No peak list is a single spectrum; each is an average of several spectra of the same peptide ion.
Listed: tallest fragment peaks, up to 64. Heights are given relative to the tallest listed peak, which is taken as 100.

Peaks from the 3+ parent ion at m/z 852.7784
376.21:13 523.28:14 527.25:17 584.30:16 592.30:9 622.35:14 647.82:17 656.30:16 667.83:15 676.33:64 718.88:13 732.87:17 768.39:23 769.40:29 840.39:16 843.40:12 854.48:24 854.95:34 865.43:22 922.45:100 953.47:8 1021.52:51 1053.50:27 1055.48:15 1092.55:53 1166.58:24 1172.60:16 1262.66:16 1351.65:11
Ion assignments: 376.21 = y4, 523.28 = y5, 622.35 = y6, 865.43 = y8, 922.45 = y9, 1021.52 = y10, 1092.55 = y11, 1262.66 = y13, 656.30 = b6, 1053.50 = b10, 527.25 = b10++, 1166.58 = b11, 647.82 = b12++, 1351.65 = b13, 676.33 = b13++, 732.87 = b14++, 768.39 = b15++, 667.83 = b13-NH3++
Plausible peptides:
#1 NVAAYHPATQIQGIAVGNEVFASAK | almost certain
Elemental formula: C114H178N32O35

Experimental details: Organism of origin: Zea mays. Fragmentation method: CID.